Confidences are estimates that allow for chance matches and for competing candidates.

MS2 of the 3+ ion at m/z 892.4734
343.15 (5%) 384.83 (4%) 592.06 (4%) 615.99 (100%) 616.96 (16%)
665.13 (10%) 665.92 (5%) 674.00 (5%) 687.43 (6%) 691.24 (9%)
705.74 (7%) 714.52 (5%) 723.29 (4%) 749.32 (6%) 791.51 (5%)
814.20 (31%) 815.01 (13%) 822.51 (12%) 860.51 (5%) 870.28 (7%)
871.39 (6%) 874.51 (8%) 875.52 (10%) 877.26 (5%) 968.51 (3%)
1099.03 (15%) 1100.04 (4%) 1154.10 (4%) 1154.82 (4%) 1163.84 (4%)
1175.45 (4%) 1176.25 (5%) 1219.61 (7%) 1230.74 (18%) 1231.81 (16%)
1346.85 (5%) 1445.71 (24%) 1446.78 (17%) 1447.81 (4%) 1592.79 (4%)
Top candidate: (+43.01)-LVAGSTDQLLSAFVPPEEPPLQPAR
Est. probability: 35%
Next best: n/a
Precursor neutral mass: 2674.398 Da
Peak labels: y(3) 343.15 | y(11) 1230.74 | y(11) 2+ 615.99 | y(16) 2+ 874.51 | y(22) 2+ 1175.45 | b(7) 687.43 | b(13) 1346.85 | b(13) 2+ 674.00 | b(14) 1445.71 | b(14) 2+ 723.29 | b(14)-H2O 2+ 714.52 | b(13)-H2O 2+ or y(12) 2+ 665.13 | y(11) 13C 1231.81 | b(14) 13C 1446.78

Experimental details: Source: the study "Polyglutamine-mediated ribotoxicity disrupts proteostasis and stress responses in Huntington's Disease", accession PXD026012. The study covers Homo sapiens and Mus musculus. Experimental condition: method: CID, ion trap MS/MS peak list (MaxQuant). Proteins were subjected to digestion with trypsin. Fragment m/z values are accurate only to about 0.5.